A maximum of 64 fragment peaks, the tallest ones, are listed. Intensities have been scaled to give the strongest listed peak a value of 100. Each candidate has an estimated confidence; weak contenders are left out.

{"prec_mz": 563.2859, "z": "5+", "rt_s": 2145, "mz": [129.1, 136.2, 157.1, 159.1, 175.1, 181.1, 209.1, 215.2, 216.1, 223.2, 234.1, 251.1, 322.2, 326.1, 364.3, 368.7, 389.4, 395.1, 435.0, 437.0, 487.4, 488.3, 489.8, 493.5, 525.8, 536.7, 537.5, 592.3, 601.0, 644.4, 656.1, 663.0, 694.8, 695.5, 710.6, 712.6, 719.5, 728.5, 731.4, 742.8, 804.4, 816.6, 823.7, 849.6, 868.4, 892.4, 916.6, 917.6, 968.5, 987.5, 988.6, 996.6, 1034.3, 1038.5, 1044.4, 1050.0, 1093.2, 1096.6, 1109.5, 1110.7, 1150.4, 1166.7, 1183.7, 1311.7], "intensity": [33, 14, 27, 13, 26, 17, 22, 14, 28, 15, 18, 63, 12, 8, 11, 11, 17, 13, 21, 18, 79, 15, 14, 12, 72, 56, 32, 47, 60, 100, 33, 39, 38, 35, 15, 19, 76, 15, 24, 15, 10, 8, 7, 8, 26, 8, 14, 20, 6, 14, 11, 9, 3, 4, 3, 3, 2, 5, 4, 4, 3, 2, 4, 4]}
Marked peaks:
175.1 y1 +R
437.0 y7^2
487.4 y8^2 +T
536.7 y9^2 +V
601.0 y10^2 +Q
644.4 y11^2 +S
694.8 y12^2 +T
987.5 y17^2
216.1 b2 +SQ
710.6 b6
968.5 b8 +EE
1096.6 b9 +Q
592.3 b10^2 +S
1311.7 b11 +Q
656.1 b11^2
157.1 y1-H2O
159.1 imm(W)
Rank 1: SQHQTKEEQSQITSQVTGQIGWRR
Estimated confidence: confident, 99%
Chemical formula: C117H190N40O41
Calculated monoisotopic mass: 2811.4012 Da
Share of listed intensity explained: 41%
Cleavages seen: 14 of 23
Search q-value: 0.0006
Measured neutral mass: 2811.393 Da

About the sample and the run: The sample was sourced from Mus musculus. The sample: strain: Swiss; material: brain synaptic membrane fraction; time: postnatal day 15. The sample was digested using trypsin. Spectra were acquired by HCD fragmentation; the instrument was Orbitrap Fusion. MS2 resolution: low (0.5 m/z tolerance).